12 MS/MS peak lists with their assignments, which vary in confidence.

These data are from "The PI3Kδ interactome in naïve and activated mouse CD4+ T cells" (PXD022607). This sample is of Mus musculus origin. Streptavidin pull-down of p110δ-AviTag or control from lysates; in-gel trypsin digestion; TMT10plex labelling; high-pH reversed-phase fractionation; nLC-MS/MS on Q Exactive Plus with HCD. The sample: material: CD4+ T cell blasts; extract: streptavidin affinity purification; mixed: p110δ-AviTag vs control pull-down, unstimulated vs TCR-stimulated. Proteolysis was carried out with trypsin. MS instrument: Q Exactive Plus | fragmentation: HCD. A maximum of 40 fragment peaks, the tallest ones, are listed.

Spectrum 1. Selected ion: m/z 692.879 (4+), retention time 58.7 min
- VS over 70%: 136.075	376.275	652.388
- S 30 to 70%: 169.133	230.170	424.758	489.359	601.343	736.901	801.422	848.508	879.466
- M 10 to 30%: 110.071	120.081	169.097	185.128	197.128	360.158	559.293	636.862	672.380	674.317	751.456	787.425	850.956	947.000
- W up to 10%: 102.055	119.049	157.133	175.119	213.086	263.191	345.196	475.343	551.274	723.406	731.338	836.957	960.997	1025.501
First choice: [TMT6plex]-DVDDGLK[TMT6plex]AAEEVGYPVM[Dioxidation]IK[TMT6plex], 0.90
Bond coverage: 16 of 18
Neutral mass: 2767.487 Da
Labelled peaks: {"immonium E": 102.055, "immonium Y": 136.075, "internal PV-CO": 169.133, "internal PV": 197.128, "cleaved tag": 230.170, "b1+": 345.196, "internal PVM[Dioxidation]": 360.158, "y1+": 376.275, "y5++": 424.758, "y2+": 489.359, "b3+": 559.293, "b7++": 601.343, "b8++": 636.862, "y3+": 652.388, "b9++": 672.380, "b4+": 674.317, "b5+": 731.338, "b10++": 736.901, "y4+": 751.456, "b11++": 801.422, "y5+": 848.508, "b12++": 850.956, "b13++": 879.466, "b14++": 960.997}

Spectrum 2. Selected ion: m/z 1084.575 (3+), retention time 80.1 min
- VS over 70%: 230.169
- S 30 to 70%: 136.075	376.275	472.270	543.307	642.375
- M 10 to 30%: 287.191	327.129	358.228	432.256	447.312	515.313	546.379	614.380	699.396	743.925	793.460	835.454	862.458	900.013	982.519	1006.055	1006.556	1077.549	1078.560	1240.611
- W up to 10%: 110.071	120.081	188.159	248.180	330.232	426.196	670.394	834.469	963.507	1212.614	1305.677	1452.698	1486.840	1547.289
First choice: [TMT6plex]-GANAVGYTNYPDNVVFK[TMT6plex]FC[Carbamidomethyl]EVAK[TMT6plex] at M+1, 0.99
Bond coverage: 19 of 22
Neutral mass: 3250.703 Da (M+1 peak)
Labelled peaks: {"immonium F": 120.081, "immonium Y": 136.075, "cleaved tag": 230.169, "b1+": 287.191, "internal PDN": 327.129, "a2+": 330.232, "b2+": 358.228, "y1+": 376.275, "internal PDNV": 426.196, "y2+": 447.312, "b3+": 472.270, "a4+": 515.313, "b4+": 543.307, "y3+": 546.379, "a5+": 614.380, "b5+": 642.375, "y7++": 670.394, "b6+": 699.396, "y8++": 743.925, "y9++": 793.460, "a7+": 834.469, "y5+": 835.454, "b7+": 862.458, "y11++": 900.013, "b8+": 963.507, "y6+": 982.519, "y13++": 1006.055, "y13++ 13C": 1006.556, "b9+": 1077.549, "prec-NH3+++": 1078.560, "a10+": 1212.614, "b10+": 1240.611, "b12+": 1452.698, "y8+": 1486.840}

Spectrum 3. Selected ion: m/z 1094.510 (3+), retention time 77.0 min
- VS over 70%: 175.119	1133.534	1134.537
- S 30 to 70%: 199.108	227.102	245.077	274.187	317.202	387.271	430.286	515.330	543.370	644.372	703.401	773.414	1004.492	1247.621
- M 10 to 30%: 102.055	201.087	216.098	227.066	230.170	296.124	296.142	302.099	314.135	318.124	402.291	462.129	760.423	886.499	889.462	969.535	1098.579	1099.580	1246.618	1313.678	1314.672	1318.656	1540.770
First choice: [TMT6plex]-SILC[Carbamidomethyl]GEDEIAEDNPESQEM[Oxidation]LEEQLVR at M+3, 0.90
Bond coverage: 16 of 25
Neutral mass: 3280.508 Da (M+3 peak)
Labelled peaks: {"immonium E": 102.055, "y1+": 175.119, "internal PE-CO": 199.108, "internal AE": 201.087, "internal SQ": 216.098, "internal ED-H2O": 227.066, "internal PE": 227.102, "cleaved tag": 230.170, "internal ED": 245.077, "y2+": 274.187, "internal PES-H2O": 296.124, "internal GED": 302.099, "internal PES": 314.135, "b1+": 317.202, "y3+": 387.271, "a2+": 402.291, "b2+": 430.286, "internal C[Carbamidomethyl]GED": 462.129, "y4+": 515.330, "b3+": 543.370, "y5+": 644.372, "b4+": 703.401, "b5+": 760.423, "y6+": 773.414, "y7+": 886.499, "b6+": 889.462, "y8-CH4SO+": 969.535, "b7+": 1004.492, "y9-CH4SO+": 1098.579, "y9-CH4SO+ 13C": 1099.580, "b8+": 1133.534, "b8+ 13C": 1134.537, "b9+": 1246.618, "b9+ 13C": 1247.621, "y11-CH4SO+": 1313.678, "y11-CH4SO+ 13C": 1314.672}

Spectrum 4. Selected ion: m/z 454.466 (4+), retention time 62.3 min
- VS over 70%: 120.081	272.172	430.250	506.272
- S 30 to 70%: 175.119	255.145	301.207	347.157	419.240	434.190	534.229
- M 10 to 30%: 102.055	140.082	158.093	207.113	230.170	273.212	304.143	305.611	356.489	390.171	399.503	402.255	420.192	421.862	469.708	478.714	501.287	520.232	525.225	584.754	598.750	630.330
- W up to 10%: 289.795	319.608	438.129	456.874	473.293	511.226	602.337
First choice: [TMT6plex]-AEAEAQAEELSFPR and a calcium ion in place of two protons (+37.947 Da), position not fixed by the fragments, 0.90
Neutral mass: 1813.835 Da
Labelled peaks: {"immonium E": 102.055, "immonium F": 120.081, "y1-NH3+": 158.093, "y1+": 175.119, "cleaved tag": 230.170, "y2-NH3+": 255.145, "y2+": 272.172, "a1+": 273.212, "b1+": 301.207, "y12++++": 347.157, "a2+": 402.255, "y3+": 419.240, "b2+": 430.250, "internal AQAE[Cation:Ca]": 438.129, "a3+": 473.293, "b3+": 501.287, "y4+": 506.272, "y10-NH3++": 584.754, "a4+": 602.337, "b4+": 630.330}

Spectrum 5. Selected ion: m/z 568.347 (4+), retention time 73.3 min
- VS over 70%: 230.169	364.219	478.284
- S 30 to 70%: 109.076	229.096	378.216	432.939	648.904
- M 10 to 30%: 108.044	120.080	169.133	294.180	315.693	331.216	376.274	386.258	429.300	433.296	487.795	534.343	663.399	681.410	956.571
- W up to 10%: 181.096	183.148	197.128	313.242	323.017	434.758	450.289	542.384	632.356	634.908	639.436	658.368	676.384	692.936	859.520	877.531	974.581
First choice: [TMT6plex]-TFPT[Dehydrated]PIAK[TMT6plex]PPVFTGK[TMT6plex], 0.50
Neutral mass: 2269.359 Da
Labelled peaks: {"immonium F": 120.080, "cleaved tag": 230.169, "internal T[Dehydrated]PI": 294.180, "b1+": 331.216, "y1+": 376.274, "y2+": 433.296, "a2+": 450.289, "b2+": 478.284, "y7++": 487.795, "y3+": 534.343, "internal IAK[TMT6plex]": 542.384, "internal PIAK[TMT6plex]": 639.436, "b8++": 648.904, "b4+": 658.368, "y4-H2O+": 663.399, "y4+": 681.410, "y9-H2O++": 692.936, "y6-H2O+": 859.520, "y6+": 877.531, "y7-H2O+": 956.571, "y7+": 974.581}

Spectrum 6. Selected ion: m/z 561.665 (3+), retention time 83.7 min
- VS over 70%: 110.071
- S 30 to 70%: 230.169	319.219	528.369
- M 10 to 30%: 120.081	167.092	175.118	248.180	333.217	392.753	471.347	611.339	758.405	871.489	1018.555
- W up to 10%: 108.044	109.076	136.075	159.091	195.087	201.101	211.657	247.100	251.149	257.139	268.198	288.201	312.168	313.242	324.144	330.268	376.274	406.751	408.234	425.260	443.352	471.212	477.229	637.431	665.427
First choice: K[TMT6plex]IGHFLFWHLR, 0.95 or [TMT6plex]-KIGHFLFWHLR, 0.05
Bond coverage: 9 of 10
Neutral mass: 1681.973 Da
Labelled peaks (top candidate): {"immonium H": 110.071, "immonium F": 120.081, "immonium W": 159.091, "internal GH-CO": 167.092, "y1+": 175.118, "internal GH": 195.087, "cleaved tag": 230.169, "internal HL": 251.149, "y2+": 288.201, "internal WH": 324.144, "a1+": 330.268, "b4++": 333.217, "b5++": 406.751, "y3-NH3+": 408.234, "y3+": 425.260, "a2+": 443.352, "internal FWH": 471.212, "b2+": 471.347, "b3+": 528.369, "y4+": 611.339, "a4+": 637.431, "b4+": 665.427, "y5+": 758.405, "y6+": 871.489, "y7+": 1018.555}

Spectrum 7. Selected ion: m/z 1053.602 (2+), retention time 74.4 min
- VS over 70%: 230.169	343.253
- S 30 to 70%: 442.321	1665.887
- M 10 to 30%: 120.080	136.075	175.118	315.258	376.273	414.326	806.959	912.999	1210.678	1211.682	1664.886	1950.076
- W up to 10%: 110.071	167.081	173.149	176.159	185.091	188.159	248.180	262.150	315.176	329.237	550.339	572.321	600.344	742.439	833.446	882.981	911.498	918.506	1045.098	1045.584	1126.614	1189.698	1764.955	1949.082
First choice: [TMT6plex]-LVPELDTVVPLESSK[TMT6plex] plus a sodium ion in place of a proton (+21.982 Da), site not determined, 0.40
Neutral mass: 2105.189 Da
Labelled peaks: {"cleaved tag": 230.169, "a1+": 315.258, "b1+": 343.253, "y1+": 376.273, "a2+": 414.326, "b2+": 442.321, "y3+": 550.339, "y6+": 911.498, "prec-NH3++": 1045.098, "y9+": 1210.678, "y9+ 13C": 1211.682, "y13+": 1664.886}

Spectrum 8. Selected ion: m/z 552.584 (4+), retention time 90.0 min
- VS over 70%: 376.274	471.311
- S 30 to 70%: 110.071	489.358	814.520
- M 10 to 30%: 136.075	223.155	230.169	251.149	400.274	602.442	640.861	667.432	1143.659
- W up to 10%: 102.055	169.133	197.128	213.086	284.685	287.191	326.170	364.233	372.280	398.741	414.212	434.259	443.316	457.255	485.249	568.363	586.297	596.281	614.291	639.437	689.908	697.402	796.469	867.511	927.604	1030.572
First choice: [TMT6plex]-GLAPVQ[Deamidated]AYLHIPDIIK[TMT6plex], 0.99
Bond coverage: 14 of 15
Neutral mass: 2206.307 Da
Labelled peaks: {"immonium H": 110.071, "immonium Y": 136.075, "internal PV-CO": 169.133, "internal PV": 197.128, "internal PD": 213.086, "internal LH-CO": 223.155, "cleaved tag": 230.169, "internal LH": 251.149, "b1+": 287.191, "internal PVQ[Deamidated]": 326.170, "internal LHI": 364.233, "a2+": 372.280, "y1+": 376.274, "b2+": 400.274, "internal YLH": 414.212, "a3+": 443.316, "b3+": 471.311, "internal AYLH": 485.249, "y2+": 489.358, "b4+": 568.363, "y3+": 602.442, "a5+": 639.437, "b10++": 640.861, "b5+": 667.432, "b11++": 697.402, "b6+": 796.469, "y5+": 814.520, "b7+": 867.511, "y6+": 927.604, "b8+": 1030.572, "b9+": 1143.659}

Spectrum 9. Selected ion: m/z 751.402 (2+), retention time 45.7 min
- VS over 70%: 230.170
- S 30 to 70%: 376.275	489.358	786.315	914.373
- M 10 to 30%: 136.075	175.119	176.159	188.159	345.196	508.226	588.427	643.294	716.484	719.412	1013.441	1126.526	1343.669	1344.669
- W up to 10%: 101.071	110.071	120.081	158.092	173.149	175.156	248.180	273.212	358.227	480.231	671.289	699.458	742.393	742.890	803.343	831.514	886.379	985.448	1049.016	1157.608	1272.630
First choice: [TMT6plex]-DM[Dioxidation]YDQVLK[TMT6plex], 0.90
Bond coverage: 7 of 7
Neutral mass: 1500.789 Da
Labelled peaks: {"immonium Q": 101.071, "immonium Y": 136.075, "cleaved tag": 230.170, "b1+": 345.196, "y1+": 376.275, "a2+": 480.231, "y2+": 489.358, "b2+": 508.226, "y3+": 588.427, "a3+": 643.294, "b3+": 671.289, "y4-NH3+": 699.458, "y4+": 716.484, "prec-H2O++": 742.393, "prec-NH3++": 742.890, "b4+": 786.315, "y5+": 831.514, "a5+": 886.379, "b5+": 914.373, "a6+": 985.448, "b6+": 1013.441, "b7+": 1126.526, "y7+": 1157.608}

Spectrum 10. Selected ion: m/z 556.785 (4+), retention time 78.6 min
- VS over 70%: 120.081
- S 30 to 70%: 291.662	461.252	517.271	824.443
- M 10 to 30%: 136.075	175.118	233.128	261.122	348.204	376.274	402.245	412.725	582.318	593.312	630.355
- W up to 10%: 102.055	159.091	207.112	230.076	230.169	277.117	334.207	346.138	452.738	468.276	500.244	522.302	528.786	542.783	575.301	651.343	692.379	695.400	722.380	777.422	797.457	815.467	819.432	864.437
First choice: [TMT6plex]-THNLEPYFESFIN[Deamidated]NLR, 0.98
Bond coverage: 11 of 15
Neutral mass: 2223.111 Da
Labelled peaks: {"immonium E": 102.055, "immonium F": 120.081, "immonium Y": 136.075, "y1+": 175.118, "internal N[Deamidated]N": 230.076, "cleaved tag": 230.169, "internal PY-CO": 233.128, "internal PY": 261.122, "internal FE": 277.117, "b3++": 291.662, "b4++": 348.204, "y3+": 402.245, "b5++": 412.725, "b6-NH3++": 452.738, "b6++": 461.252, "b2+": 468.276, "y4-NH3+": 500.244, "y4+": 517.271, "b7++": 542.783, "b3+": 582.318, "y5+": 630.355, "b4+": 695.400, "y6+": 777.422, "b5+": 824.443}

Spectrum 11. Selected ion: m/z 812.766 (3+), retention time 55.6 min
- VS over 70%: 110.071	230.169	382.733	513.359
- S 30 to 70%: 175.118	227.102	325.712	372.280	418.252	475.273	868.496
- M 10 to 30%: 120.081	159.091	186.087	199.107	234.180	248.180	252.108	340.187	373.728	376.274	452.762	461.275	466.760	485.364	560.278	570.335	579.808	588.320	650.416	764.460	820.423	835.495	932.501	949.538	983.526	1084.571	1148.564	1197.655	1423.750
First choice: [TMT6plex]-K[Acetyl]IHNANPELTDGQIQAM[Oxidation]LR, 0.90
Bond coverage: 9 of 18
Neutral mass: 2435.276 Da
Labelled peaks: {"immonium H": 110.071, "y1+": 175.118, "internal NA": 186.087, "internal PE-CO": 199.107, "internal PE": 227.102, "cleaved tag": 230.169, "b2-H2O++": 248.180, "internal HN": 252.108, "b3++": 325.712, "internal PEL": 340.187, "a1+": 372.280, "b4-H2O++": 373.728, "b4++": 382.733, "b5++": 418.252, "b6++": 475.273, "a2+": 485.364, "b2+": 513.359, "y5-CH4SO+": 570.335, "b8-NH3++": 579.808, "b8++": 588.320, "b3+": 650.416, "b4+": 764.460, "b5+": 835.495, "y8-CH4SO+": 868.496, "y8+": 932.501, "b6+": 949.538, "y9-CH4SO+": 983.526, "y10-CH4SO+": 1084.571, "y10+": 1148.564, "y11-CH4SO+": 1197.655, "y13-CH4SO+": 1423.750}

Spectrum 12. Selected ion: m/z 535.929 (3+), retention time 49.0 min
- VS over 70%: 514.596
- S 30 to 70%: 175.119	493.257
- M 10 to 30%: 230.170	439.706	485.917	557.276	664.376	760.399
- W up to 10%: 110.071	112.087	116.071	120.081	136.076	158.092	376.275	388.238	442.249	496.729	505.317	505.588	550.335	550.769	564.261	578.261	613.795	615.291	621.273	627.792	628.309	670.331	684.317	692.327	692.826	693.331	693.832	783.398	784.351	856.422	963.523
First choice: [TMT6plex]-M[Oxidation]EDALDNYVIR plus a sodium ion in place of a proton (+21.982 Da), site not determined, 0.90
Neutral mass: 1604.765 Da
Labelled peaks: {"immonium R-NH3": 112.087, "immonium Y": 136.076, "y1-NH3+": 158.092, "y1+": 175.119, "cleaved tag": 230.170, "b2-CH4SO+": 442.249, "y8++": 493.257, "prec-CH4SO+++": 514.596, "y4+": 550.335, "y9++": 550.769, "b3-CH4SO+": 557.276, "y10++": 615.291, "b3+": 621.273, "b4-CH4SO+": 628.309, "y5+": 664.376, "y6-NH3+": 784.351}